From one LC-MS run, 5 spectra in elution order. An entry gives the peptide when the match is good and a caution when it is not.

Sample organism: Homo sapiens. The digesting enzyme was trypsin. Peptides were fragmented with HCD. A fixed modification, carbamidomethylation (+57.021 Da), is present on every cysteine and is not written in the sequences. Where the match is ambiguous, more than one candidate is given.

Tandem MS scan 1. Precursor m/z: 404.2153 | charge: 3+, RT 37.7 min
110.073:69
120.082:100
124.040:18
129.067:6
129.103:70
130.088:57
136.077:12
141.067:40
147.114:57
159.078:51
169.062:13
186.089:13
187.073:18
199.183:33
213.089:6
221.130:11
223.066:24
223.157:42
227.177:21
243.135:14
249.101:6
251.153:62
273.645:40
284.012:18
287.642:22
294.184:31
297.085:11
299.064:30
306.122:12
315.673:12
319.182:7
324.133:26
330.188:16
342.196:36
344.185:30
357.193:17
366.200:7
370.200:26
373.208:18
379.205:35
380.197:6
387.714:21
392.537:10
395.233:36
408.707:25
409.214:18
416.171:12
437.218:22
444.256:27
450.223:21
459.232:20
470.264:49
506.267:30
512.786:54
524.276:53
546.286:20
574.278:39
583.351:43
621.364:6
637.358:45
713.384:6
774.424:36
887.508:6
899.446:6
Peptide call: GQ[+0.9840]HLHLETFK
Match confidence: 99%
Other possibilities: -
Precursor mass error: +8.1 ppm
From protein: Melanoma antigen preferentially expressed in tumors (PRAME, P78395)
Neutral mass: 1209.624 Da
Order not fixed by the main ion series: G1-Q2
Interpreted peaks: 110.073 [H immonium], 120.082 [F immonium], 129.103 [y1-H2O], 130.088 [y1-NH3], 147.114 [y1], 159.078 [a2], 169.062 [b2-H2O], 187.073 [b2], 223.157 [int. HL-CO], 243.135 [int. LE], 251.153 [int. HL], 287.642 [b5++], 294.184 [y2], 306.122 [b3-H2O], 319.182 [y5++], 324.133 [b3], 342.196 [y8+++], 344.185 [b6++], 379.205 [y6-NH3++], 380.197 [int. Q[+0.9840]HL], 387.714 [y6++], 395.233 [y3], 408.707 [b7++], 437.218 [b4], 444.256 [y7++], 450.223 [b8-H2O++], 459.232 [b8++], 506.267 [y4-H2O], 512.786 [y8++], 524.276 [y4], 546.286 [a5], 574.278 [b5], 637.358 [y5], 774.424 [y6], 887.508 [y7], 899.446 [b8-H2O]

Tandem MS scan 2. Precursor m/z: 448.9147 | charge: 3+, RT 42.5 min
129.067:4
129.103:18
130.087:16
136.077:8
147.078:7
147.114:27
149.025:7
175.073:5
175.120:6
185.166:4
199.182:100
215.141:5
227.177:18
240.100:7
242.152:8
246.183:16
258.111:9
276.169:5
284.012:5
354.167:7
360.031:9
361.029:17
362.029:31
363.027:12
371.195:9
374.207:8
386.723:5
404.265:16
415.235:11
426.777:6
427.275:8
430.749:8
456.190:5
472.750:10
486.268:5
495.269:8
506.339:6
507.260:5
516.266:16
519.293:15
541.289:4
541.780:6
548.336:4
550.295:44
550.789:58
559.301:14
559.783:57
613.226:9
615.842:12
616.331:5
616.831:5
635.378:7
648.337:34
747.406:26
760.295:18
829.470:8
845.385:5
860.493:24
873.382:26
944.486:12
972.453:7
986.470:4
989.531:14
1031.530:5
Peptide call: LLQELVEDKTR as its M+1 isotope
Match confidence: 70%
Other possibilities: LLQ[+0.9840]ELVEDKTR (prob. 20%)
Deamidation and a 13C precursor both add about 1 Da.
From protein: Activating molecule in BECN1-regulated autophagy protein 1 (AMBRA1, Q9C0C7)
Neutral mass: 1343.722 Da (M+1 peak)
Interpreted peaks (top candidate): 175.120 [y1], 199.182 [a2], 227.177 [b2], 240.100 [int. QE-H2O], 242.152 [int. LQ], 258.111 [int. QE], 276.169 [y2], 371.195 [int. LQE], 374.207 [y6++], 404.265 [y3], 430.749 [y7++], 486.268 [y8-H2O++], 495.269 [y8++], 519.293 [y4], 550.295 [y9-H2O++], 550.789 [y9-NH3++], 559.301 [y9++], 615.842 [y10++], 648.337 [y5], 747.406 [y6], 860.493 [y7], 989.531 [y8]
Likely interfering peptide: LISSDGHEFIVK/3 at m/z 448.91, with 147.114 [y1], 246.183 [y2], 506.339 [y4], 635.378 [y5], 944.486 [y8], 986.470 [b9], 1031.530 [y9]

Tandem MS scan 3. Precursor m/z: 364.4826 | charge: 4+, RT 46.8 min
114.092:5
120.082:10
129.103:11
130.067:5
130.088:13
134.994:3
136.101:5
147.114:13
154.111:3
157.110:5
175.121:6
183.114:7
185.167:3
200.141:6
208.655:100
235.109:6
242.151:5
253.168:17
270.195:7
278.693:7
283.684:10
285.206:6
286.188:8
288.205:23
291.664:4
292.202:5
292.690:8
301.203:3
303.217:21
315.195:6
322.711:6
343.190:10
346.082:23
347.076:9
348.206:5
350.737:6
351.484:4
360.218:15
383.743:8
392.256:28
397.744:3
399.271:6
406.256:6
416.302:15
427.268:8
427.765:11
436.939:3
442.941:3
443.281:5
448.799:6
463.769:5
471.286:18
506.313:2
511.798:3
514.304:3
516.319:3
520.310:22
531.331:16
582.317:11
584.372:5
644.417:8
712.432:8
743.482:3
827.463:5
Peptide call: RWKLQVLDLRK
Match confidence: 99%
Other possibilities: -
Precursor mass error: +9.0 ppm
From protein: Melanoma antigen preferentially expressed in tumors (PRAME, P78395)
Neutral mass: 1453.901 Da
Order not fixed by the main ion series: R1-W2
Interpreted peaks: 129.103 [y1-H2O], 130.088 [y1-NH3], 147.114 [y1], 200.141 [y3-NH3++], 208.655 [y3++], 242.151 [int. LQ], 270.195 [int. LR], 283.684 [b4-H2O++], 285.206 [y2-H2O], 286.188 [y2-NH3], 292.690 [b4++], 303.217 [y2], 315.195 [a2], 322.711 [y5++], 343.190 [b2], 348.206 [b5-NH3++], 397.744 [b6-NH3++], 399.271 [y3-NH3], 406.256 [b6++], 416.302 [y3], 427.268 [y7-H2O++], 427.765 [y7-NH3++], 436.939 [b10+++], 471.286 [b3], 511.798 [b8-NH3++], 514.304 [y4-NH3], 520.310 [b8++], 531.331 [y4], 584.372 [b4], 644.417 [y5], 712.432 [b5], 743.482 [y6]

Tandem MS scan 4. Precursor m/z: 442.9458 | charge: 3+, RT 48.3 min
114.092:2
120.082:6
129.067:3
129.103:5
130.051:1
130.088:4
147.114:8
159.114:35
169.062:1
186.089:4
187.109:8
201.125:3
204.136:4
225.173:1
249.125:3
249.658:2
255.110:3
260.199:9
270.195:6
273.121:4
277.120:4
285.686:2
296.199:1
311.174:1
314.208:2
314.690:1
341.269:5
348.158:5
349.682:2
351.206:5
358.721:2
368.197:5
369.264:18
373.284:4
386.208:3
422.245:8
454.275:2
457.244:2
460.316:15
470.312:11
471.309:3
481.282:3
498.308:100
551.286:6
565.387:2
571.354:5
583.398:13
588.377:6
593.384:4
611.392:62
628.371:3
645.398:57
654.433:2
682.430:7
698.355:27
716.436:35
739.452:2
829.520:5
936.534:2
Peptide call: RLVELAGQSLLK
Match confidence: 99%
Other possibilities: -
Precursor mass error: +9.4 ppm
From protein: Melanoma antigen preferentially expressed in tumors (PRAME, P78395)
Neutral mass: 1325.816 Da
Order not fixed by the main ion series: R1-L2
Interpreted peaks: 129.067 [int. AG], 129.103 [y1-H2O], 130.088 [y1-NH3], 147.114 [y1], 186.089 [int. GQ], 201.125 [int. SL], 249.658 [b4++], 255.110 [int. GQS-H2O], 260.199 [y2], 270.195 [b2], 273.121 [int. GQS], 285.686 [y5-H2O++], 296.199 [int. SLL-H2O], 314.208 [int. SLL], 314.690 [y6-NH3++], 341.269 [a3], 358.721 [y7++], 369.264 [b3], 373.284 [y3], 386.208 [int. GQSL], 460.316 [y4], 470.312 [a4], 481.282 [b4-NH3], 498.308 [b4], 571.354 [y5-NH3], 583.398 [a5], 588.377 [y5], 593.384 [b5-H2O], 611.392 [b5], 628.371 [y6-NH3], 645.398 [y6], 654.433 [a6], 682.430 [b6], 716.436 [y7], 739.452 [b7], 829.520 [y8], 936.534 [b9-H2O]

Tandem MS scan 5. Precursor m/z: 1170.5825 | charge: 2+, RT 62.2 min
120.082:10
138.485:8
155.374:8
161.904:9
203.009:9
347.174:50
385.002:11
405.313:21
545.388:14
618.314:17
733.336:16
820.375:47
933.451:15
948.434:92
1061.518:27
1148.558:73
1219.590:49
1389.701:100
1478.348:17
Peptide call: FAQFSQEIGLASLGASDEDVQK
Match confidence: 90%
Other possibilities: -
Precursor mass error: +9.5 ppm
From protein: Tryptophan 5-hydroxylase 2 (TPH2, Q8IWU9)
Neutral mass: 2339.150 Da
Order not fixed by the main ion series: F1-Q3, F4-I8, G9-L10, G14-A15, E18-K22
Interpreted peaks: 120.082 [F immonium], 347.174 [b3], 618.314 [y5], 733.336 [y6], 820.375 [y7], 933.451 [b8-H2O], 948.434 [y9], 1061.518 [y10], 1148.558 [y11], 1219.590 [y12], 1389.701 [y14]